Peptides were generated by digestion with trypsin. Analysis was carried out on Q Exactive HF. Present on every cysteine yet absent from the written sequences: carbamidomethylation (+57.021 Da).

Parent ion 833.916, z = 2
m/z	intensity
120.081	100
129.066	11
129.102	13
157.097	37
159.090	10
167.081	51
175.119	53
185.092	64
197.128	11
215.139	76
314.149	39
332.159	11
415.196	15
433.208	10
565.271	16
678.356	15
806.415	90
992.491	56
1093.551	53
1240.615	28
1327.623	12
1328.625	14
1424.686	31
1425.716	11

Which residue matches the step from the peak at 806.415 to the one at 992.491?
A difference of 186.076 is observed; it matches tryptophan (W), residue mass 186.079.

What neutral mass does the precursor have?
It comes to 1665.817 Da, via (m/z − 1.00728) × 2.

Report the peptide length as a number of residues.
It has 14 residues.

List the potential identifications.
#1 EIPSFTWGAIFQDR [high, 98%]

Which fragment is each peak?
120.081	immonium F
129.066	GA internal
157.097	PS-CO internal
159.090	immonium W
167.081	PS-H2O internal
175.119	y1
185.092	PS internal
215.139	a2
314.149	PSF-H2O internal
332.159	PSF internal
433.208	PSFT internal
565.271	y4
678.356	y5
806.415	y7
992.491	y8
1093.551	y9
1240.615	y10
1327.623	y11
1328.625	y11 13C
1424.686	y12

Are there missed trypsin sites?
It has none.